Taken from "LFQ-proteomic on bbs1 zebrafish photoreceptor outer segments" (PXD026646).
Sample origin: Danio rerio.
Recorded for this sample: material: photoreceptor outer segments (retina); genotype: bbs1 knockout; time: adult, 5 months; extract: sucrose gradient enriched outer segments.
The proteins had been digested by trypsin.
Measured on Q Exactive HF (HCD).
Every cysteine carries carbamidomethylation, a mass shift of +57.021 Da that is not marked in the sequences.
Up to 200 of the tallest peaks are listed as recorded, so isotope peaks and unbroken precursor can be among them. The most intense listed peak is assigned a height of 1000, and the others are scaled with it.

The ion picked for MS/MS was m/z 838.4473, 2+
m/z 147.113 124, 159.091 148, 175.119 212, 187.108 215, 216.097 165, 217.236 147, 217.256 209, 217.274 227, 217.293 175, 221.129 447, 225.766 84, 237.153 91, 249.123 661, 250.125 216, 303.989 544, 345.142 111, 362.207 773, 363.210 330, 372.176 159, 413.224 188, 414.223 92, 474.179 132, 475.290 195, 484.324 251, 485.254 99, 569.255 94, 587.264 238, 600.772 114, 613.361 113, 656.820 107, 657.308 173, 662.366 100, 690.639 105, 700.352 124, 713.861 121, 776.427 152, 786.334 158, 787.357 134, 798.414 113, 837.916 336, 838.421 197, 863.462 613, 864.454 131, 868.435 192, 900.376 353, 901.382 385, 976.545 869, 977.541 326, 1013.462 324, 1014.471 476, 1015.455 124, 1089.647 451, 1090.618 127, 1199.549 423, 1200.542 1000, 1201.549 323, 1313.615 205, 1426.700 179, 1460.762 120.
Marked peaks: 175.12 (y1 +R) | 484.32 (y4 +PVI) | 613.36 (y5 +E) | 776.43 (y6 +Y) | 863.46 (y7 +S) | 976.55 (y8 +L) | 216.10 (b2 +SQ) | 345.14 (b3 +E) | 474.18 (b4 +E) | 587.26 (b5 +L) | 700.35 (b6 +I) | 569.26 (b5-18) | 372.18 (internal EEL) | 977.54 (y8 isotope)
Possible peptides:
1. SQEELILSYEPVIR [99%]
Formula: C75H122N18O25; Matched intensity: 24%; Backbone bonds with an ion: 10 of 13; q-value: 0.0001; Taxon: Danio rerio; Observed mass: 1674.880 Da
Probably co-isolated: TFLIWINEEDHTR (2+), giving 249.12 (b2) | 362.21 (b3) | 413.22 (y3) | 475.29 (b4) | 786.33 (y6) | 900.38 (y7) | 1013.46 (y8) | 1199.55 (y9)